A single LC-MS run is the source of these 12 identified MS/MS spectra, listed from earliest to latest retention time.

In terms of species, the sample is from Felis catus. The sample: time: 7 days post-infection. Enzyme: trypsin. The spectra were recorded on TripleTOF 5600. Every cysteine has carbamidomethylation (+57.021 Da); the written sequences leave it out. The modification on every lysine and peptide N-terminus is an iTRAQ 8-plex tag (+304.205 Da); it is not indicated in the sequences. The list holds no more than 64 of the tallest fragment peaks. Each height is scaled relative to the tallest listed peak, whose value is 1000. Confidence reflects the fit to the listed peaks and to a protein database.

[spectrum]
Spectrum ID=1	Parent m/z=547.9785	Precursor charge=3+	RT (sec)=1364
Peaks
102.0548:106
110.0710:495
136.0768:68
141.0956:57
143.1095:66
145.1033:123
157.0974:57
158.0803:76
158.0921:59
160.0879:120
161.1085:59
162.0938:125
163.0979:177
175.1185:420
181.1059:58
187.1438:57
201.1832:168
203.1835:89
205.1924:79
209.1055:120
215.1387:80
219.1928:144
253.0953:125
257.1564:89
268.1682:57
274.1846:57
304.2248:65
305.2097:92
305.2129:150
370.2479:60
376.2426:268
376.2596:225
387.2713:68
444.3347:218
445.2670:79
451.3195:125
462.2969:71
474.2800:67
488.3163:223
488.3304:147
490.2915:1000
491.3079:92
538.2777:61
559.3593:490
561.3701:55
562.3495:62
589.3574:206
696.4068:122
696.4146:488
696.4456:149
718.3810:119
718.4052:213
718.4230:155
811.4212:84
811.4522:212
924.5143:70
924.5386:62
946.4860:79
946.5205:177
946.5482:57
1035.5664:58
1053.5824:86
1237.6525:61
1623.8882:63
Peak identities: y1 +R 175.12 | y2 +V 274.18 | y3 +L 387.27 | y4 +T 488.32 | y5 +A 559.36 | y6 +H 696.41 | y7 +D 811.45 | y8 +L 924.51 | y9 +E 1053.58 | b1 +A 376.24 | b2 +N 490.29 | b3 +V 589.36 | b4 +E 718.41 | b6 +LD 946.52 | y1-17 158.09 | y2-17 257.16 | y3-17 370.25 | y9-18 1035.57 | b9-18 1237.65 | a2 462.30 | a3 561.37 | internal-TL-28 187.14 | internal-TL 215.14 | imm E 102.05 | imm H 110.07 | tag ion 305.21
Proposed sequence: ANVELDHATLVR
Certainty: 0.99
Molecular formula: C64[13C]7H120N21[15N]O22
Share of listed intensity explained: 58%
Bond coverage: 11 of 11
From protein: Transducin beta like 2 (TBL2, A0ABI8A5C6)
Order taken from the database: none

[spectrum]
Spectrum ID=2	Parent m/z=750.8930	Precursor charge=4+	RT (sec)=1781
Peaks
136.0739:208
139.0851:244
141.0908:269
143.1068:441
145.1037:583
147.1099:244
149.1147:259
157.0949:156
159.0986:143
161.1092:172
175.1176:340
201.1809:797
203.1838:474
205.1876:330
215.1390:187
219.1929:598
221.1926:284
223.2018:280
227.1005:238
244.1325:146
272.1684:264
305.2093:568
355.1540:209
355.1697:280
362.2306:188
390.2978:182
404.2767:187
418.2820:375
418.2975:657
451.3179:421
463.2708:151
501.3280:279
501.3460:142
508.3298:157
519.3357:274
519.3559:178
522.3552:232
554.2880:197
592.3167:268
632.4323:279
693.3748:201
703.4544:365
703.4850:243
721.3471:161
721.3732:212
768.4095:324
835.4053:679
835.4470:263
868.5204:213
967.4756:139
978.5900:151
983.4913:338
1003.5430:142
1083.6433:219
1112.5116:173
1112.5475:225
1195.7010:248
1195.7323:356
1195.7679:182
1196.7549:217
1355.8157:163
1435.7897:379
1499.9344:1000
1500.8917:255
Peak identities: y1 +R 175.12 | y6 768.41 | y8 +SQ 983.49 | y9 +E 1112.55 | b1 +G 362.23 | b2 +T 463.27 | b3 +E 592.32 | b4 +E 721.37 | b5 +N 835.41 | b8 +PAK 1435.79 | tag ion 305.21
Proposed sequence: GTEENPAKPEQVESQTLTMFR
Certainty: 0.90
Molecular formula: C115[13C]14H210N34[15N]2O43S
Share of listed intensity explained: 20%
Bond coverage: 10 of 20
From protein: Perilipin (PLIN3, A0ABI8AS21)
Order taken from the database: P6-K8, P9-V12, S14-Q15, T16-F20

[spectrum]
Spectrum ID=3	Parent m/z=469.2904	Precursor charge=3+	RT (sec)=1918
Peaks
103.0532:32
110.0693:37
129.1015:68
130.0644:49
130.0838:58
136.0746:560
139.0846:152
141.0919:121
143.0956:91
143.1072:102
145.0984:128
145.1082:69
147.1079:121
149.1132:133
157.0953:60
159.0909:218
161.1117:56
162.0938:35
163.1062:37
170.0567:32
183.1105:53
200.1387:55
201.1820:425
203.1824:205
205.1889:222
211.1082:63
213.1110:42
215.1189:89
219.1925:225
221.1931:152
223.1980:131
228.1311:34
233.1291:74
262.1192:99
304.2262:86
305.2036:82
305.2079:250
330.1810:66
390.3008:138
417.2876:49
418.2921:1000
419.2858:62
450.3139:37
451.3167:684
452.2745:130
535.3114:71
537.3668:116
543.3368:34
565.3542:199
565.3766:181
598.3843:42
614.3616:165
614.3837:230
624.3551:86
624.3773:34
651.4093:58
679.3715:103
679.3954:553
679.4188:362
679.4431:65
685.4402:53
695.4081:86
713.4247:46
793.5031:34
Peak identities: y1 +K 451.32 | y2 +F 598.38 | b1 +F 452.27 | b3 +TA 624.36 | b4 +A 695.41 | b2-18 535.31
Proposed sequence: FTAAIFK
Certainty: 0.90
Molecular formula: C54[13C]14H108N14[15N]2O15
Share of listed intensity explained: 12%
Bond coverage: 5 of 6
From protein: Alpha-1,3/1,6-mannosyltransferase ALG2 (ALG2, A0ABI7X5D8)
Order taken from the database: T2-A3

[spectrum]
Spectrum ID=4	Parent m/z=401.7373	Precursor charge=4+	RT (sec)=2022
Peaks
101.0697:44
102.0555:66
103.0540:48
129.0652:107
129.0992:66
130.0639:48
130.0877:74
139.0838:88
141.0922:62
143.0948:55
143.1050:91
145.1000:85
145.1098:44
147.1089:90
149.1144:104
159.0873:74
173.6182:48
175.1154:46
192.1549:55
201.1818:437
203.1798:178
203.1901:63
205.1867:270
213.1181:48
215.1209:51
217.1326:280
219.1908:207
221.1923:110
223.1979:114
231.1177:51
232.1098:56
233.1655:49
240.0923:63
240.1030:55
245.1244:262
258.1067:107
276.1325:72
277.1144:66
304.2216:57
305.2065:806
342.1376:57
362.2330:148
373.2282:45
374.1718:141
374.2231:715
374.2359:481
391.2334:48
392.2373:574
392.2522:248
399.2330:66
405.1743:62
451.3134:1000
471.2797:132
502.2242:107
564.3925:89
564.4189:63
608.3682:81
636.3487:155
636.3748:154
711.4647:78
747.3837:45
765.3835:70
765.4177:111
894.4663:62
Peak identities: y1 +K 451.31 | y2 +L 564.39 | y3 +F 711.46 | b1 +S 392.24 | b3 +PF 636.37 | b4 +E 765.42 | b2-18 471.28 | b4-18 747.38 | a3 608.37 | internal-FEQ 405.17 | internal-PFEQ 502.22 | imm Q 101.07 | imm E 102.06
Proposed sequence: SPFEQFLK
Certainty: 0.99
Molecular formula: C62[13C]14H118N16[15N]2O19
Share of listed intensity explained: 27%
Bond coverage: 6 of 7
From protein: FAM3 metabolism regulating signaling molecule D (FAM3D, A0ABI7YVJ8)
Order taken from the database: P2-F3

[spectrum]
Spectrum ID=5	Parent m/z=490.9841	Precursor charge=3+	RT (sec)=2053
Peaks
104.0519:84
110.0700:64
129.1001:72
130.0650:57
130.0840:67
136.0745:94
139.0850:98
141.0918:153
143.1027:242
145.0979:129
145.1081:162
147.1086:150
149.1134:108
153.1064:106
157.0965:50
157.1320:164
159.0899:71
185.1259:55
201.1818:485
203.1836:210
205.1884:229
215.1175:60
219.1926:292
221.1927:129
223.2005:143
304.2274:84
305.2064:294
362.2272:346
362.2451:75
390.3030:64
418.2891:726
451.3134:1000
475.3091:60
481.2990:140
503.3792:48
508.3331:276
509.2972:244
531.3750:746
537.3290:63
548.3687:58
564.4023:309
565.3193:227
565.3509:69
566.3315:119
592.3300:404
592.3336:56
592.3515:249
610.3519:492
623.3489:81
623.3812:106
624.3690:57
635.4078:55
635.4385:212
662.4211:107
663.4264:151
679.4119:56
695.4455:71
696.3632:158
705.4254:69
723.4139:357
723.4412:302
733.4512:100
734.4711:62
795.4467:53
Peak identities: y1 +K 451.31 | y2 +L 564.40 | y3 +A 635.44 | b1 +G 362.23 | b2 +F 509.30 | b3 +T 610.35 | b4 +L 723.44 | b3-18 592.33 | b4-18 705.43 | a2 481.30
Proposed sequence: GFTLIALK
Certainty: 0.99
Molecular formula: C56[13C]14H119N15[15N]2O16
Share of listed intensity explained: 27%
Bond coverage: 7 of 7
From protein: Spondin-1 (SPON1, A0ABI7XIF1)
Order taken from the database: none

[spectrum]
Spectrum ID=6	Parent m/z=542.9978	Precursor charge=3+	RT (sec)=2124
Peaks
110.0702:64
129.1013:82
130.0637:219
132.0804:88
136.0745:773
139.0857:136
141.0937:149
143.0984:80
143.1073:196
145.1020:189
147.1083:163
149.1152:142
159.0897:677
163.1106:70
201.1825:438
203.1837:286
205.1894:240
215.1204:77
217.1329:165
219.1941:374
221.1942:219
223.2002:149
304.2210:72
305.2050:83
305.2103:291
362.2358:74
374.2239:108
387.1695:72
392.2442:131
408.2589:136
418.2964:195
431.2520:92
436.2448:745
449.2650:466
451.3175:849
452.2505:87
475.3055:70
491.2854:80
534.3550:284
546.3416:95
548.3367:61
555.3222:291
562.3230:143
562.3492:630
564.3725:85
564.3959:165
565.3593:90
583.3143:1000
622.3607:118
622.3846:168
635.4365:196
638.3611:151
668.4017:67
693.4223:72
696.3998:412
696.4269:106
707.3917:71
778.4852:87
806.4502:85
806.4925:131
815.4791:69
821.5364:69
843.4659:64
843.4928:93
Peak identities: y1 +K 451.32 | y2 +I 564.40 | y3 +A 635.44 | b1 +S 392.24 | b2 +G 449.27 | b3 +I 562.35 | b2-18 431.25 | a3 534.36 | imm W 159.09 | tag ion 305.21
Proposed sequence: SGIPFWAIK
Certainty: 0.98
Molecular formula: C65[13C]14H123N17[15N]2O17
Share of listed intensity explained: 28%
Bond coverage: 6 of 8
From protein: Cathepsin F (CTSF, A0ABI8AS65)
Order taken from the database: P4-W6

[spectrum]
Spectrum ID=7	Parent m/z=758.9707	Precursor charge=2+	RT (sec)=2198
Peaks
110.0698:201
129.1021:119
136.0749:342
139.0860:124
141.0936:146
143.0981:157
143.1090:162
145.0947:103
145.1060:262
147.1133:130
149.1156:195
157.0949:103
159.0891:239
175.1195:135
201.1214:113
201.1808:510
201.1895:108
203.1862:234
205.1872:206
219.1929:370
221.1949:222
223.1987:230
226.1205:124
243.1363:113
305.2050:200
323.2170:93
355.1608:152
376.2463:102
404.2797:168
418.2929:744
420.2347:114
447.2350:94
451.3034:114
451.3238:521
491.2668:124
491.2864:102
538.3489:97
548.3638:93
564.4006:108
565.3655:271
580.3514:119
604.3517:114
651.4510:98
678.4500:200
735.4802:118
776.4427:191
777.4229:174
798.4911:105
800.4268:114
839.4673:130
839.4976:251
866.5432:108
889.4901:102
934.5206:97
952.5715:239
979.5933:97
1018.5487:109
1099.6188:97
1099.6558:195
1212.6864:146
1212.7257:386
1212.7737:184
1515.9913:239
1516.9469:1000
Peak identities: y1 +K 451.32 | y2 +S 538.35 | y5 +GMI 839.50 | y6 +I 952.57 | y7 +F 1099.66 | b1 +L 418.29 | b2 +F 565.37 | b3 +I 678.45 | b4 +G 735.48 | b6 +MI 979.59 | parent 1516.95
Proposed sequence: LFIGMISK
Certainty: 0.99
Molecular formula: C57[13C]14H121N15[15N]2O16S
Share of listed intensity explained: 30%
Bond coverage: 6 of 7
From protein: CUGBP Elav-like family member 1 (CELF1, A0ABI7Y5U6)
Order taken from the database: M5-I6

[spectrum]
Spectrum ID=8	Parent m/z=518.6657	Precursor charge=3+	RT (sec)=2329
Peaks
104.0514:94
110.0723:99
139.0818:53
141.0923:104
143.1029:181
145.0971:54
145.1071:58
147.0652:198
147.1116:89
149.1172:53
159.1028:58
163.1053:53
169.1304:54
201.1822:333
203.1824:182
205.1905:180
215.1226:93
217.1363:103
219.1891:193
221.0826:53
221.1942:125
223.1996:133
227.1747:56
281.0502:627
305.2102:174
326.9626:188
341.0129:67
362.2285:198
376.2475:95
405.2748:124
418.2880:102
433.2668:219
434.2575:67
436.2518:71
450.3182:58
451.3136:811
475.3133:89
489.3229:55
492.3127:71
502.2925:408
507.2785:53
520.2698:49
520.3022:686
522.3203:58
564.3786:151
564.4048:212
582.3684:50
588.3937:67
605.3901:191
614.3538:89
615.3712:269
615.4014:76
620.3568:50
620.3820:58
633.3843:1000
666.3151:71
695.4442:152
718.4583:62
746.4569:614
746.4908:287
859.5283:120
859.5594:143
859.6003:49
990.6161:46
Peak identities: y1 +K 451.31 | y2 +L 564.40 | y3 +M 695.44 | b1 +G 362.23 | b2 +A 433.27 | b3 +S 520.30 | b4 +L 633.38 | b5 +L 746.46 | b6 +L 859.56 | b3-18 502.29 | b4-18 615.37 | a2 405.27 | a3 492.31 | a4 605.39 | internal-LL 227.17 | imm M 104.05 | tag ion 305.21
Proposed sequence: GASLLLMLK
Certainty: 0.99
Molecular formula: C57[13C]14H128N16[15N]2O17S
Share of listed intensity explained: 51%
Bond coverage: 8 of 8
From protein: Leucyl and cystinyl aminopeptidase (LNPEP, A0ABI7WLQ8)
Order taken from the database: none

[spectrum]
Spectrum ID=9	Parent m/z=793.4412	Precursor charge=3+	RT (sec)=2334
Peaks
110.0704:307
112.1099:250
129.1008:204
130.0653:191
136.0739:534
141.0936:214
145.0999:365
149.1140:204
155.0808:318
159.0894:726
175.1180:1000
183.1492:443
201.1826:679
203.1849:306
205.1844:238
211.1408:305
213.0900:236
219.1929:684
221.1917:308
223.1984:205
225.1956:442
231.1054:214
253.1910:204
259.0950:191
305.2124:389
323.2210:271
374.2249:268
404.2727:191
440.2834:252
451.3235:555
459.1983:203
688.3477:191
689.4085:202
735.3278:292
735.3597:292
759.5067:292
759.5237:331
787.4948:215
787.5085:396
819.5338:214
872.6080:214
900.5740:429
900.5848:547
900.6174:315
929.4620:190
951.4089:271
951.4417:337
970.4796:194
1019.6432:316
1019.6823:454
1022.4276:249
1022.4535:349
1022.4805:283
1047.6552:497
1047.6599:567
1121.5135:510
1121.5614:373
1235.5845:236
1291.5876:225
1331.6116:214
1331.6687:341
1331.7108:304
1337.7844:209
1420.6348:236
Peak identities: y1 +R 175.12 | y6 735.33 | y8 +SE 951.41 | y9 +A 1022.45 | y10 +V 1121.51 | y12 +PI 1331.67 | b4 787.51 | b5 +L 900.58 | b6 +F 1047.66 | y3-17 459.20 | a4 759.51 | internal-VQVL 440.28 | imm W 159.09 | tag ion 305.21
Proposed sequence: RVQVLFPIVASETSAWDR
Certainty: 0.90
Molecular formula: C101[13C]7H172N29[15N]O30
Share of listed intensity explained: 29%
Bond coverage: 8 of 17
From protein: Collagen alpha-4(VI) chain-like (COL6A3, A0ABI7ZRI3)
Order taken from the database: R1-V4, P7-I8, S11-E12, T13-D17

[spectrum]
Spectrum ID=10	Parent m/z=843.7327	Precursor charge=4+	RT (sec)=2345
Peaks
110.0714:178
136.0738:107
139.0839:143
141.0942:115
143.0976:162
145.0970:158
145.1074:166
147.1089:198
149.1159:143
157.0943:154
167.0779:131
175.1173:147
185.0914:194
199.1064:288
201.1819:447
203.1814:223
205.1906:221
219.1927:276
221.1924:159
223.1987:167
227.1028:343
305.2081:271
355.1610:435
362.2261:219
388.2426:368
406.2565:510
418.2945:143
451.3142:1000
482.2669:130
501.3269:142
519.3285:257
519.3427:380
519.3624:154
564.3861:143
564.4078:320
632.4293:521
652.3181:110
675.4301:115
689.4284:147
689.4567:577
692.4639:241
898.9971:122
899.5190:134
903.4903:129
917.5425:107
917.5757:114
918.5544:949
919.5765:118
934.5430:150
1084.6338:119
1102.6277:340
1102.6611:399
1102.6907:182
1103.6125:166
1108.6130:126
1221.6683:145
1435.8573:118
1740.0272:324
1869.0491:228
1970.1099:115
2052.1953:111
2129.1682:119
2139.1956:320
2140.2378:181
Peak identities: y1 +K 451.31 | y2 +L 564.41 | y3 +Q 692.46 | y5 +PE 918.55 | y7 +PS 1102.63 | b1 +T 406.26 | b2 +I 519.34 | b3 +L 632.43 | b4 +G 689.46 | b6 +PM 917.54 | b13 1740.03 | b15^2 +GA 934.54 | y3-17 675.43 | y7-18 1084.63 | b2-18 501.33 | b6-18 899.52 | b18-18 2139.20 | internal-PS 185.09 | internal-PE-28 199.11 | internal-PE 227.10 | internal-PEQ 355.16
Proposed sequence: TILGPMLLDRPLDGATTSLPSPEQLK
Certainty: 0.90
Molecular formula: C136[13C]14H255N37[15N]2O45S
Share of listed intensity explained: 50%
Bond coverage: 12 of 25
From protein: Phosphoinositide phospholipase C (PLCD1, A0ABI7WPV0)
Order taken from the database: P5-M6, L7-D13, G14-A15, T16-L19, P20-S21, P22-E23

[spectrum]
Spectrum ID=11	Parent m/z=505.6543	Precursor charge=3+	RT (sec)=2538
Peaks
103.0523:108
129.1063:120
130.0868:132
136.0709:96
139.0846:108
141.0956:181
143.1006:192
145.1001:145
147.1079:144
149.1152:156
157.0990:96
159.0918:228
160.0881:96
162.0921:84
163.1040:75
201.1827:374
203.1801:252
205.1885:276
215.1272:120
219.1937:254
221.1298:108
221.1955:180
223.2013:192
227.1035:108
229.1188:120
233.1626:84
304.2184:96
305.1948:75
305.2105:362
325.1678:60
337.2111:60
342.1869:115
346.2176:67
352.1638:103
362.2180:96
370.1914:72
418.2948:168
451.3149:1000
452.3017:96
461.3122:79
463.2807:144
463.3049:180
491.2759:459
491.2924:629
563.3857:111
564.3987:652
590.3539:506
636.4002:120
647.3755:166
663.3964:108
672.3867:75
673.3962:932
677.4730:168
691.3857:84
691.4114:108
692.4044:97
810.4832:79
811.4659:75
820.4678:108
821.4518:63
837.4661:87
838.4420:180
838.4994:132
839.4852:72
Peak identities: y1 +K 451.31 | y2 +L 564.40 | y3 +L 677.47 | y5^2 +TF 463.30 | b1 +W 491.29 | b2 +V 590.35 | b3 +T 691.41 | b3-18 673.40 | b4-18 820.47 | a3 663.40 | imm W 159.09 | tag ion 305.21
Proposed sequence: WVTFLLK
Certainty: 0.99
Molecular formula: C61[13C]14H119N15[15N]2O15
Share of listed intensity explained: 42%
Bond coverage: 6 of 6
From protein: C2 domain-containing protein (MYOF, A0ABI7XJ63)
Order taken from the database: none

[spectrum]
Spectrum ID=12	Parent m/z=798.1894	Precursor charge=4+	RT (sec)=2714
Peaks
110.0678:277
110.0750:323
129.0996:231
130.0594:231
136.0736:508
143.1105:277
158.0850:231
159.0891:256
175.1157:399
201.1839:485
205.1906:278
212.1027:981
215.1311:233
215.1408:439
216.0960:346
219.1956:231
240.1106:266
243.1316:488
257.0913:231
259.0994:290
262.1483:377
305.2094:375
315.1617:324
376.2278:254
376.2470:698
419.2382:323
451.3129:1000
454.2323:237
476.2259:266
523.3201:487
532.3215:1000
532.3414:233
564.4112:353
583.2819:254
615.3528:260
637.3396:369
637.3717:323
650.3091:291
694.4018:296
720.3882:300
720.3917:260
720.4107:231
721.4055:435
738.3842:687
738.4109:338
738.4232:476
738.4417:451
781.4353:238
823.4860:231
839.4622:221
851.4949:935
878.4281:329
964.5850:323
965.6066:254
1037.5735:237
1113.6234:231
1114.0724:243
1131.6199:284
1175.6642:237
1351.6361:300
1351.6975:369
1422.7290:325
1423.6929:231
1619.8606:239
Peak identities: y1 +K 451.31 | y2 +L 564.41 | y6 1037.57 | b1 +A 376.25 | b2 +F 523.32 | b3 +N 637.37 | b4 +T 738.41 | b5 +L 851.49 | b6 +L 964.59 | b8 +PN 1175.66 | b4-18 720.39 | internal-PNLE 454.23 | imm W 159.09
Proposed sequence: AFNTLLPNLEEIEHLNWSEALK
Certainty: 0.90
Molecular formula: C132[13C]14H229N35[15N]2O42
Share of listed intensity explained: 25%
Bond coverage: 10 of 21
From protein: Rho GTPase activating protein 5 (ARHGAP5, A0ABI7X6U3)
Order taken from the database: P7-N8, L9-N16, W17-A20